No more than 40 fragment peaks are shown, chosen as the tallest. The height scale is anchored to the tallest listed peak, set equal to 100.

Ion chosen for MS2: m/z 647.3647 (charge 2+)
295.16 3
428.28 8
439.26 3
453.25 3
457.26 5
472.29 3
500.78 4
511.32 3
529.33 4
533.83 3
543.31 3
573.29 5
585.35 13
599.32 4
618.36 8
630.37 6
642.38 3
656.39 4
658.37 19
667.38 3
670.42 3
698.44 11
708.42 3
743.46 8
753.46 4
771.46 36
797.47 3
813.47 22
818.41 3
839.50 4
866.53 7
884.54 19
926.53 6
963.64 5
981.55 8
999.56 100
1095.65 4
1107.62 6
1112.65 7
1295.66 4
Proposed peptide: SVKLTELLDLY
Confidence: very high, 99%
PTMs: none
Share of listed intensity explained: 70%
Bond coverage: 8 of 10
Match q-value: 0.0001
Protein match: Protein virilizer homolog (VIRMA, Q69YN4)
Position in protein: 382-392
Taxon: Homo sapiens
Order not fixed by the main ion series: S1-V2, K3-L4
What each peak is:
ion	m/z
b9+	999.56
b7+	771.46
b8+	884.54
b6+	658.37
a7+	743.46
b4+	428.28
y5-H2O+	618.36
b9-H2O+	981.55
b8-H2O+	866.53
b10+	1112.65
a6+	630.37
y9+	1107.62
internal LTEL	457.26
b7-H2O+	753.46
b5+	529.33
b10-NH3+	1095.65
b5-H2O+	511.32
y2+	295.16

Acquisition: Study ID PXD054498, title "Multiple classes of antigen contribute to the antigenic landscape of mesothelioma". Sample origin: Homo sapiens. Conditions of this sample: material: pleural effusion cells; clinical group: epithelioid malignant pleural mesothelioma; extract: HLA class I peptides (W6/32 immunoprecipitation). Protease: none. Spectra from Bruker Daltonics timsTOF series.